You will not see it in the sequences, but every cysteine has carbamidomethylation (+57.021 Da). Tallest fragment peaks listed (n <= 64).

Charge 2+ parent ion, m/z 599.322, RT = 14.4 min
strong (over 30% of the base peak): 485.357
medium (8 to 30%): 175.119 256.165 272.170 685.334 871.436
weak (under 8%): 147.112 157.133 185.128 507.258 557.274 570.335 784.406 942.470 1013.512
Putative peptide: ALAASVQGTHSR, probability 0.99
Modified residues: none
Theoretical neutral mass: 1196.6262 Da
Matched intensity: 41%
Cleavages seen: 7 of 11
Annotation:
157.133	a2+
175.119	y1+
185.128	b2+
256.165	b3+
507.258	y10++
557.274	y5+
685.334	y6+
784.406	y7+
871.436	y8+
942.470	y9+
1013.512	y10+

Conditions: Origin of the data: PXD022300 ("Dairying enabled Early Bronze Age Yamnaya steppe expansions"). Sample details: organism: Homo sapiens; material: dental calculus (ancient). Digestion enzyme: trypsin. Instrument for these spectra: Q Exactive HF.